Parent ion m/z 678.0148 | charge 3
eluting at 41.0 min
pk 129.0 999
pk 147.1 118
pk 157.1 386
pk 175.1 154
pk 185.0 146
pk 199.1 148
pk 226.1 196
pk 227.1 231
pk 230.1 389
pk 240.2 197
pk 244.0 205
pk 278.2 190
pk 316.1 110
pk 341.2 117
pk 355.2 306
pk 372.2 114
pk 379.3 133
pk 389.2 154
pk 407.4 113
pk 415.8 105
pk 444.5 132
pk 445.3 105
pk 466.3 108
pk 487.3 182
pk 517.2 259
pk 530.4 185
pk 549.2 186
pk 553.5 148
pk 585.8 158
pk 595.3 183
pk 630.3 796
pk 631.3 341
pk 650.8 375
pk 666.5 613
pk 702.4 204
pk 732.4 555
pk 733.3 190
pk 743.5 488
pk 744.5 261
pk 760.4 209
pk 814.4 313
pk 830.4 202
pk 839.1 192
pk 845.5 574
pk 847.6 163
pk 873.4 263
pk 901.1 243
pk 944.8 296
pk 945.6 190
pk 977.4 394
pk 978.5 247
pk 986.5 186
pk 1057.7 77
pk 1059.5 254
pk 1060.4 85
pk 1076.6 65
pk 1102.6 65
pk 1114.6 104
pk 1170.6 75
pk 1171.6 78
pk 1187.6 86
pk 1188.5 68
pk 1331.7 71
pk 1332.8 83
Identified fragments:
- y1 +R, 175.1
- y4 +LIE, 530.4
- y6 +SD, 732.4
- y7 +I, 845.5
- b6, 702.4
- b7 +Q, 830.4
- b7 2+, 415.8
- b9 +ND, 1059.5
- b10 +K, 1187.6
- b11 2+ +I, 650.8
- b10-NH3, 1170.6
- a2, 147.1
- b2-H2O or y1-H2O, 157.1
- y8 2+ or y12 3+, 487.3
- y6 isotope, 733.3
- b9 isotope, 1060.4
- b10 isotope, 1188.5
Suggested sequence: SSRIEEQNDKISDLIER
Chance of being right: 99%
Competing matches: -
PTMs: none; Molecular formula: C83H142N26O33; Explained intensity: 26%; Cleavages seen: 7 of 16; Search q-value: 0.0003; Source protein: FK506-binding protein 15 (Fkbp15, Q6P9Q6); Protein positions: 583-599; Taxon: Mus musculus; Neutral mass: 2031.023 Da; Order not shown by the fragments: S1-E6, N8-D9, S12-D13, L14-E16

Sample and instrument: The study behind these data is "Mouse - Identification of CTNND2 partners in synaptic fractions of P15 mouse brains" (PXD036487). Biological source: Mus musculus. Recorded for this sample: strain: Swiss; material: brain synaptic membrane fraction; time: postnatal day 15. Digestion was done with trypsin. Acquired on Orbitrap Fusion with HCD. Low-resolution MS/MS; allow 0.5 m/z on fragment masses.